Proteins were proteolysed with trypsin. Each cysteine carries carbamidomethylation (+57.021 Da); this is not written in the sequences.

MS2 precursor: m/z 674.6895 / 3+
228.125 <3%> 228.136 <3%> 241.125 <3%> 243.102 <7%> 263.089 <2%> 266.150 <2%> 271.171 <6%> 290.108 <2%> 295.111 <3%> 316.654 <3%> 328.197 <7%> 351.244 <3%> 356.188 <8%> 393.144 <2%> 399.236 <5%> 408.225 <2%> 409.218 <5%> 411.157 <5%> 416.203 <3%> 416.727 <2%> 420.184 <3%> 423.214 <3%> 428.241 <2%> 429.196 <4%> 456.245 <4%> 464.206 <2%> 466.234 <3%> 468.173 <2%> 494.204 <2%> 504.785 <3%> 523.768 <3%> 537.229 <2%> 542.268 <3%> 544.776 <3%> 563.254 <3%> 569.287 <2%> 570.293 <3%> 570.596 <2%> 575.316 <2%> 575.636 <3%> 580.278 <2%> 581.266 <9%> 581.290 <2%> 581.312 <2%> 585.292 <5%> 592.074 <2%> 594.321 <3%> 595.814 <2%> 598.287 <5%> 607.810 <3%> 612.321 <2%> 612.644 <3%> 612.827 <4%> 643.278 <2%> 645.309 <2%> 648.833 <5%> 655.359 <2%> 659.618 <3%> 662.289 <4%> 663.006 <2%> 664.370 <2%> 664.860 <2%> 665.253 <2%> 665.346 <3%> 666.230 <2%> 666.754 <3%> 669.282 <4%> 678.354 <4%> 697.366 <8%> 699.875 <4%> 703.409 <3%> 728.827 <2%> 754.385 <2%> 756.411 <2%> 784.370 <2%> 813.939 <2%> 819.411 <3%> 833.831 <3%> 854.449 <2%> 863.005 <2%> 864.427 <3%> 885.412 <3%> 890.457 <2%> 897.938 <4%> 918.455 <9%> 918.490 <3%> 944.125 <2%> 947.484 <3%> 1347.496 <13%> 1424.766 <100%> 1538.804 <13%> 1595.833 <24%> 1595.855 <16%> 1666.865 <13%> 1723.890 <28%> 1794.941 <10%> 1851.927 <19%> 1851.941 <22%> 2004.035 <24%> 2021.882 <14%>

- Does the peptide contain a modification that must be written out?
  No, none to report.

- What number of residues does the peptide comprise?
  Residues: 21.

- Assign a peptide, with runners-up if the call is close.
  GIGAGAGNPPALVDETADIRK 99%

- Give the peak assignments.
  703.409  y6
416.727  y7 2+
947.484  y8
523.768  y9 2+
664.370  y12 2+
1424.766  y13
1538.804  y14
1595.833  y15
1666.865  y16
1723.890  y17
1794.941  y18
1851.941  y19
228.136  b3
356.188  b5
598.287  b8
655.359  y12-H2O 2+
409.218  b6-H2O
466.234  b7-H2O
580.278  b8-H2O
581.266  b8-NH3
328.197  a5
570.293  a8
266.150  int PPA

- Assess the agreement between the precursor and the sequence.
  The calculated m/z comes out at 674.6920, for an error of -3.7 ppm.

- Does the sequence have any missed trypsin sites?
  Missed after R20; count 1.